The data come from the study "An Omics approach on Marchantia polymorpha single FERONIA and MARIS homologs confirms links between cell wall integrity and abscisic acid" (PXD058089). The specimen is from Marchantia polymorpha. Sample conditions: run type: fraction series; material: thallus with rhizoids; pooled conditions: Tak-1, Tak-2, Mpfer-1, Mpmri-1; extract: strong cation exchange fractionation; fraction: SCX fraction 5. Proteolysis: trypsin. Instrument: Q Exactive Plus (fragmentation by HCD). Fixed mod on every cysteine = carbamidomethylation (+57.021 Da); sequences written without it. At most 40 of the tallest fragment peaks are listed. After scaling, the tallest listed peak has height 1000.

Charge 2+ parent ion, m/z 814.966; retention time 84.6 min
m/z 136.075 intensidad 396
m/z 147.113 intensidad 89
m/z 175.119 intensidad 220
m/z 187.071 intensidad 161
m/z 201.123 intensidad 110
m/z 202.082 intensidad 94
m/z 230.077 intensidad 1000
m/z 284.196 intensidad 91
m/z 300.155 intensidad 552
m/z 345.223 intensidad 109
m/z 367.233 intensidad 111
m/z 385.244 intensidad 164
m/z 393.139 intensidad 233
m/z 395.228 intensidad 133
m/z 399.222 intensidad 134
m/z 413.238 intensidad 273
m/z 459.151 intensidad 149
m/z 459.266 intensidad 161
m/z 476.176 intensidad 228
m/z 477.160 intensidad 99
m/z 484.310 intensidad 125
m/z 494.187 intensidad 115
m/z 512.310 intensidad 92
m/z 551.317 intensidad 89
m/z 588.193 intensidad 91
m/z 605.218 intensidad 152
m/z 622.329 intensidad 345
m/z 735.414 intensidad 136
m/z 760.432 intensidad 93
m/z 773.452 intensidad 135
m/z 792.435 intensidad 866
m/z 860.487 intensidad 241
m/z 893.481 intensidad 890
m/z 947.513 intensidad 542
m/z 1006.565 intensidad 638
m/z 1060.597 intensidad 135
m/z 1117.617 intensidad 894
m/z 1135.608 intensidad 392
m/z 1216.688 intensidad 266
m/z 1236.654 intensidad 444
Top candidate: EGLLVGISSGAATAAAIK
Match confidence: 99%
Chemical formula: C71H125N19O24; Calculated mass: 1627.9145 Da; Intensity explained: 36%; Backbone bonds with an ion: 9 of 17; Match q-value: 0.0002; From protein: Cysteine synthase (AXG93_4510s1100, A0A176WGR1); Protein positions: 444-461; Measured neutral mass: 1627.917 Da; Residues whose order the peaks leave open: E1-G2, G10-I17
Fragment assignments:
y1 147.113
y9 773.452
y10 860.487
y11 947.513
y12 1060.597
y13 1117.617
y14 1216.688
b2 187.071
b3 300.155
b4 413.238
b5 512.310
y4-NH3 385.244
b4-H2O 395.228
b6-H2O 551.317
a5 484.310
GLL internal 284.196
Another precursor seems to contribute: DNYTELTGLYNGLR (2+), giving y1 175.119, b2 230.077, y3 345.223, b3 393.139, y4 459.266, b4 494.187, y5 622.329, y6 735.414, y7 792.435, y8 893.481, y9 1006.565, y10 1135.608, y11 1236.654